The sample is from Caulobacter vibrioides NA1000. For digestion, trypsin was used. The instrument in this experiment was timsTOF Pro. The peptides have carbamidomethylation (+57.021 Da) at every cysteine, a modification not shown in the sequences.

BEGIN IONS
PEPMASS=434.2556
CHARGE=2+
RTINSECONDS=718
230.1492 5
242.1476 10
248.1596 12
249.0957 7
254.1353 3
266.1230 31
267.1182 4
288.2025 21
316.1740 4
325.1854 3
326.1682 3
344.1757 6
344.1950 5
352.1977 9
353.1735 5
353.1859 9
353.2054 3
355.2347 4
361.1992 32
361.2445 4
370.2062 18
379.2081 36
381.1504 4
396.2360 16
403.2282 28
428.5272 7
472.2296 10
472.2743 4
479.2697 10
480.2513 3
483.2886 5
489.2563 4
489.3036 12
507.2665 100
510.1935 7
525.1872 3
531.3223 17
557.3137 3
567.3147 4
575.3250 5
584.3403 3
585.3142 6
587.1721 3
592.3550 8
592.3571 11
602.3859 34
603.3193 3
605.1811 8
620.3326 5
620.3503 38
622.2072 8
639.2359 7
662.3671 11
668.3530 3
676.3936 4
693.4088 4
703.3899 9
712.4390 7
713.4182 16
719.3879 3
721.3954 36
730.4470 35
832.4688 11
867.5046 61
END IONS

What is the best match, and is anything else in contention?
HQIQITK - 99%

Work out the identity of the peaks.
248.16 -> y2, 361.24 -> y3, 489.30 -> y4, 602.39 -> y5, 730.45 -> y6, 266.12 -> b2, 379.21 -> b3, 507.27 -> b4, 254.14 -> b4 2+, 620.35 -> b5, 721.40 -> b6, 361.20 -> b6 2+, 230.15 -> y2-H2O, 472.27 -> y4-NH3, 712.44 -> y6-H2O, 713.42 -> y6-NH3, 249.10 -> b2-NH3, 489.26 -> b4-H2O, 603.32 -> b5-NH3, 703.39 -> b6-H2O, 352.20 -> b6-H2O 2+, 479.27 -> a4, 592.36 -> a5, 867.50 -> precursor, 242.15 -> internal QI, 355.23 -> internal IQI, 370.21 -> internal QIQ, 483.29 -> internal QIQI
Likely interfering peptide: NHEEEMKDLR, charge 3, m/z 434.20; its peaks: 288.20 -> y2, 381.15 -> b3, 403.23 -> y3, 510.19 -> b4, 531.32 -> y4, 639.24 -> b5, 662.37 -> y5